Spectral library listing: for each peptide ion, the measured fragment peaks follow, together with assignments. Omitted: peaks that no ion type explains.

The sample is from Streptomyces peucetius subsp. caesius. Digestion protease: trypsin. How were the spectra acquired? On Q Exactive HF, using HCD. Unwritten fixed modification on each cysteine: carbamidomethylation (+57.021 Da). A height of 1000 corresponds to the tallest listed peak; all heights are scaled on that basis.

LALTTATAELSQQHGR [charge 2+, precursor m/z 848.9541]
    1399.696 / 297 <y13>
    1298.645 / 508 <y12>
    1197.598 / 577 <y11>
    1126.564 / 1000 <y10>
    1025.514 / 637 <y9>
    954.477 / 472 <y8>
    839.939 / 120 <precursor-H2O++>
    825.434 / 425 <y7>
    712.348 / 363 <y6>
    625.319 / 121 <y5>
    553.334 / 111 <b6-H2O>
    497.257 / 132 <y4>
    381.249 / 113 <b4-H2O>
    298.212 / 160 <b3>
    286.177 / 136 <ALT internal>
    268.166 / 150 <ALT-H2O internal>
    232.141 / 294 <y2>
    215.139 / 197 <LT internal>
    197.128 / 129 <LT-H2O internal>
    185.129 / 478 <b2>
    175.120 / 294 <y1>
    157.134 / 218 <a2>
Match probability: 0.99

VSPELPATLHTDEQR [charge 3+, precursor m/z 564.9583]
    1167.586 / 357 <y10>
    1070.513 / 133 <y9>
    999.477 / 149 <y8>
    898.441 / 112 <y7>
    785.357 / 519 <y6>
    648.292 / 298 <y5>
    640.833 / 165 <y11++>
    584.292 / 765 <y10++>
    575.290 / 329 <y10-H2O++>
    432.221 / 214 <y3>
    393.182 / 118 <y6++>
    340.187 / 215 <PEL internal>
    314.135 / 128 <SPE internal>
    303.177 / 230 <y2>
    270.146 / 234 <PAT internal>
    252.135 / 122 <PAT-H2O internal>
    239.113 / 166 <HT internal>
    227.103 / 1000 <PE internal>
    199.107 / 452 <PE-CO internal>
    187.108 / 208 <b2>
    175.119 / 523 <y1>
    169.097 / 203 <b2-H2O>
    159.112 / 339 <a2>
Match probability: 0.99